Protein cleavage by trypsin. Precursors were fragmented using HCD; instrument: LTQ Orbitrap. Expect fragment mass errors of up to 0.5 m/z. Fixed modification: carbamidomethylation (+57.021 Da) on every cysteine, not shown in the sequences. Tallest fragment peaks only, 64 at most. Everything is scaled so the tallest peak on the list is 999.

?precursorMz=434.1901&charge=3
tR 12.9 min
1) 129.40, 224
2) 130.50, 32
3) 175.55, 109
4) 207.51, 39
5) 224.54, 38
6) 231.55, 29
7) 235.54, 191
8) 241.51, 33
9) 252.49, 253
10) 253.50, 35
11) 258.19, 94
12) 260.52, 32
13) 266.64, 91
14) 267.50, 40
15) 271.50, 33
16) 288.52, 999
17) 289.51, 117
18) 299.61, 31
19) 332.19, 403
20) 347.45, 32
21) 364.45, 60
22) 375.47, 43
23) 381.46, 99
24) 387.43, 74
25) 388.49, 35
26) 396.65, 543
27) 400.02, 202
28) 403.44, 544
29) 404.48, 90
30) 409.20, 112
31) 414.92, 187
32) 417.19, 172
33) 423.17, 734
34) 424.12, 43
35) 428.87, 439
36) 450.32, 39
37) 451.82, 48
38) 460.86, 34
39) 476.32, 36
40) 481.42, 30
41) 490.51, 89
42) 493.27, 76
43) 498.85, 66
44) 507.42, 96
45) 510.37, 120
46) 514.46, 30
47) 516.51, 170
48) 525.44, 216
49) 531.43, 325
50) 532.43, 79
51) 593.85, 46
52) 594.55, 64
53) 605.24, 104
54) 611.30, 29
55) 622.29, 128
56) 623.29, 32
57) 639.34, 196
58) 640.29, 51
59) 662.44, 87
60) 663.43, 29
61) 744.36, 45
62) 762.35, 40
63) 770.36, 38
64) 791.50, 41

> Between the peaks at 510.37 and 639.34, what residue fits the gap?
Peak-to-peak difference 128.97; matches glutamate (E), residue mass 129.04.

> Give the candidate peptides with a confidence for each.
1. NHEEEMRDLQ: 99%

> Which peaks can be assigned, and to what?
m/z 375.47: y3
m/z 531.43: y4
m/z 662.44: y5
m/z 791.50: y6
m/z 460.86: y7²⁺
m/z 525.44: y8²⁺
m/z 510.37: b4
m/z 639.34: b5
m/z 770.36: b6
m/z 516.51: y8-H2O²⁺
m/z 493.27: b4-NH3
m/z 396.65: y6²⁺ or y9³⁺
m/z 532.43: y4 M+1
m/z 640.29: b5 M+1
m/z 663.43: y5 M+1

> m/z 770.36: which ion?
That peak, m/z 770.36, is b6: the first 6 residues (NHEEEM), charge 1+.

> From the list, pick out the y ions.
y3, y4, y5, y6, y7 and y8.

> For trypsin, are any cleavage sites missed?
The peptide has 1, after R7.